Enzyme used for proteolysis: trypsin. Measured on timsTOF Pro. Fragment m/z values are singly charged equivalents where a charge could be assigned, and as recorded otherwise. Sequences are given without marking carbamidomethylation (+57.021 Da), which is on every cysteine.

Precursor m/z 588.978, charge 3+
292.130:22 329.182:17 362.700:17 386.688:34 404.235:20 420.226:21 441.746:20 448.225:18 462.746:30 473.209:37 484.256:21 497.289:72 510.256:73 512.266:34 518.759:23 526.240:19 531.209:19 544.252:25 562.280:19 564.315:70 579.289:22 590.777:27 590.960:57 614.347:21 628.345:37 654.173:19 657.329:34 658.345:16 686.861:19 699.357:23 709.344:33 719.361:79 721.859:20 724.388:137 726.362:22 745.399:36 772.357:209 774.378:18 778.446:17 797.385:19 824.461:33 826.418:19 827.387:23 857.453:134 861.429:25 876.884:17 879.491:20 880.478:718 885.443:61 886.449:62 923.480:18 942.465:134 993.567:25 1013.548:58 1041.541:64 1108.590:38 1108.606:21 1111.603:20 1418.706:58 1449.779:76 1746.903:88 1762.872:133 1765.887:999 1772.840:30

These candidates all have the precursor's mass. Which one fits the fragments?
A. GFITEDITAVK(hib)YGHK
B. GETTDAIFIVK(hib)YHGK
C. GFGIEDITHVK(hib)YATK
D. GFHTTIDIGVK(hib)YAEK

Candidate D.

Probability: 0.90
Peak assignments:
* 510.256 = y4
* 724.388 = y5
* 362.700 = y5²⁺
* 880.478 = y7
* 993.567 = y8
* 497.289 = y8²⁺
* 1108.590 = y9
* 544.252 = b5
* 657.329 = b6
* 772.357 = b7
* 386.688 = b7²⁺
* 885.443 = b8
* 942.465 = b9
* 1041.541 = b10
* 628.345 = b11²⁺
* 1418.706 = b12
* 745.399 = b13²⁺
* 329.182 = y3-H2O
* 526.240 = b5-H2O
* 512.266 = b10-H2O²⁺
* 857.453 = a8
* 1013.548 = a10
* 886.449 = b8 iso1